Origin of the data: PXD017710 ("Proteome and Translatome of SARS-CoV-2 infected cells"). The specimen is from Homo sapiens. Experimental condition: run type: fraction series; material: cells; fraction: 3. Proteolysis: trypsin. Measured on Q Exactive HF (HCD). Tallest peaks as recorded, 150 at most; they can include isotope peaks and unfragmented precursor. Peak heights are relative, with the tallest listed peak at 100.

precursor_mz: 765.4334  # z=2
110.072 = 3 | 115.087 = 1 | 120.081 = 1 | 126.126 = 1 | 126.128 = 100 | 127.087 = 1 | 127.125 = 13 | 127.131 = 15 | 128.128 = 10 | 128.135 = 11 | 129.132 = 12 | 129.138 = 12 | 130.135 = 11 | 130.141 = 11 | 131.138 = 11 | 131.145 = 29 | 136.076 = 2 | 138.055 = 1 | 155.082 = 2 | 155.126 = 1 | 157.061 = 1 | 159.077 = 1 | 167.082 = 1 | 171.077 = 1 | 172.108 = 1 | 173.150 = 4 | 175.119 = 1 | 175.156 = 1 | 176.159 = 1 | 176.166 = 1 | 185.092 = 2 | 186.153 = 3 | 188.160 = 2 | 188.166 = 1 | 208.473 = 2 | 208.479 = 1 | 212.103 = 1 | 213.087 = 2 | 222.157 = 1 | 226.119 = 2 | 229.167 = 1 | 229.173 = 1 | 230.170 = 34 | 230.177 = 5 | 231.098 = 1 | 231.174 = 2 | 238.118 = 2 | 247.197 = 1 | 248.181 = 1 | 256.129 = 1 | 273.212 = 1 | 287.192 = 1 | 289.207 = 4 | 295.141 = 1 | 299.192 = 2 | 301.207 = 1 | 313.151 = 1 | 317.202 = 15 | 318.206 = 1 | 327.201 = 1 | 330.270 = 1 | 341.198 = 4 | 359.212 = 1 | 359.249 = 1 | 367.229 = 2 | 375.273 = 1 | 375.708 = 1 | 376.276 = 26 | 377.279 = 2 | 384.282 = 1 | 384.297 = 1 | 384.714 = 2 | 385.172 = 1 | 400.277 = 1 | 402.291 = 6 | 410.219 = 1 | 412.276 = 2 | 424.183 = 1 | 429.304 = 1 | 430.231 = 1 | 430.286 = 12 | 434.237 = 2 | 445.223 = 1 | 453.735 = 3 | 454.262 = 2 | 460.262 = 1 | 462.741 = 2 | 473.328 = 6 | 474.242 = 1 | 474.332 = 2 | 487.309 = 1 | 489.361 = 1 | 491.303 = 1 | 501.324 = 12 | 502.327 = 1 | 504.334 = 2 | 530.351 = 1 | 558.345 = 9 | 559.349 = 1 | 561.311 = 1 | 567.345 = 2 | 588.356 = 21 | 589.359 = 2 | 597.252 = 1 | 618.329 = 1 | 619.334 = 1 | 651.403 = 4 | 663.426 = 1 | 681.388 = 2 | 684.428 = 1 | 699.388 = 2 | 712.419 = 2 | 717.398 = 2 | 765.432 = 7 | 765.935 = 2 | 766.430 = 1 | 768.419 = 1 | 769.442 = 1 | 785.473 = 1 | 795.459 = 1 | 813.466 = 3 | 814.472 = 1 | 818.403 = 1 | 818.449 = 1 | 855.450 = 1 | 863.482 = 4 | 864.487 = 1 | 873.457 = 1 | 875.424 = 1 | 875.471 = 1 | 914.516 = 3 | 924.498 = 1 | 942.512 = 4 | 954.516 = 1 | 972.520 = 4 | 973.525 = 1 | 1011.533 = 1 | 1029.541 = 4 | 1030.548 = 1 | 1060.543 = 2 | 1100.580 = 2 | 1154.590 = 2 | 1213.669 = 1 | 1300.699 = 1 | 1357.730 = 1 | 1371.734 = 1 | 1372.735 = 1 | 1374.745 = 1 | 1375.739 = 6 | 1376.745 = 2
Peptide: [TMT6plex]-SLAGPGTEPDK[TMT6plex]
How sure: 0.99
Precursor mass error: +1.3 ppm
Explained intensity: 80%
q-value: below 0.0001
Species: Homo sapiens
Precursor neutral mass: 1528.852 Da
Order taken from the database: none
Annotated peaks:
376.28  y1
491.30  y2
588.36  y3
717.40  y4
818.45  y5
875.47  y6
972.52  y7
1029.54  y8
1100.58  y9
1213.67  y10
317.20  b1
430.29  b2
501.32  b3
558.35  b4
712.42  b6
813.47  b7
942.51  b8
1154.59  b10
359.25  y1-NH3
699.39  y4-H2O
954.52  y7-H2O
1011.53  y8-H2O
412.28  b2-H2O
795.46  b7-H2O
924.50  b8-H2O
289.21  a1
402.29  a2
473.33  a3
530.35  a4
684.43  a6
785.47  a7
914.52  a8
765.43  precursor(2+)
127.09  int. GP-CO
155.08  int. GP
159.08  int. GT
185.09  int. PD-CO
212.10  int. GPG
213.09  int. PD
226.12  int. AGP
231.10  int. TE
238.12  int. PGT-H2O
256.13  int. PGT
313.15  int. GPGT
385.17  int. PGTE
597.25  int. PGTEPD
230.17  tag ion
126.13  tag reporter
126.13  tag reporter
127.13  tag reporter
127.13  tag reporter
128.13  tag reporter
128.14  tag reporter
129.13  tag reporter
129.14  tag reporter
130.14  tag reporter
130.14  tag reporter
131.14  tag reporter
131.15  tag reporter
231.17  tag ion iso1
318.21  b1 iso1
377.28  y1 iso1
474.33  a3 iso1
502.33  b3 iso1
559.35  b4 iso1
589.36  y3 iso1
765.94  precursor(2+) iso1
814.47  b7 iso1
973.53  y7 iso1
1030.55  y8 iso1